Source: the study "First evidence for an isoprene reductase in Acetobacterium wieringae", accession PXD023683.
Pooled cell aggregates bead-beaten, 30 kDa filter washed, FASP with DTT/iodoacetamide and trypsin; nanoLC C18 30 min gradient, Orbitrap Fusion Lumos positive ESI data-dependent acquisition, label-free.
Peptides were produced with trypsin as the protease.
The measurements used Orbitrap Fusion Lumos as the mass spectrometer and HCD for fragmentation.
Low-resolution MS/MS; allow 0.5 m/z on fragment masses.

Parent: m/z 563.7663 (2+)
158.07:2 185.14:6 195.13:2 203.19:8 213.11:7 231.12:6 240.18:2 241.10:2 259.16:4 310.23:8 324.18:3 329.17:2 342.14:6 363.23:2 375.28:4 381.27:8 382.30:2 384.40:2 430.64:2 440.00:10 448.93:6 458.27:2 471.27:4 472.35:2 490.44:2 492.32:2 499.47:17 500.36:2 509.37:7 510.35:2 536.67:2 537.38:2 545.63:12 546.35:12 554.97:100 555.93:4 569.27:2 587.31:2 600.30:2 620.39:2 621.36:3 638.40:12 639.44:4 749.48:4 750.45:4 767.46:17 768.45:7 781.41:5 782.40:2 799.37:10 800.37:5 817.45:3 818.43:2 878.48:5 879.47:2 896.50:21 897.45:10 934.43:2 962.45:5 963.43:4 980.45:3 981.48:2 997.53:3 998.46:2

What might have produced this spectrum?
ETEEEKAYK
Confidence: 99%
Other possibilities: nothing close

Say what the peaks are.
- a2+, 203.19
- b2-H2O+, 213.11
- b2+, 231.12
- y2+, 310.23
- b3-H2O+, 342.14
- y3+, 381.27
- y3+ 13C, 382.30
- y7-H2O++, 440.00
- y7++, 448.93
- b4-H2O+, 471.27
- y4-NH3+, 492.32
- y8++, 499.47
- y4+, 509.37
- y4+ 13C, 510.35
- parent-H2O++, 554.97
- b5-H2O+, 600.30
- y5-H2O+, 620.39
- y5-NH3+, 621.36
- y5+, 638.40
- y5+ 13C, 639.44
- y6-H2O+, 749.48
- y6+, 767.46
- y6+ 13C, 768.45
- b7-H2O+, 799.37
- b7+, 817.45
- b7+ 13C, 818.43
- y7-H2O+, 878.48
- y7+, 896.50
- y7+ 13C, 897.45
- b8-H2O+, 962.45
- b8+, 980.45
- b8+ 13C, 981.48
- y8+, 997.53

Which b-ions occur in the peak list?
b2, b7 and b8.

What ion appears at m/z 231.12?
m/z 231.12 is identified as b2+, representing the first 2 residues (ET), charge 1+.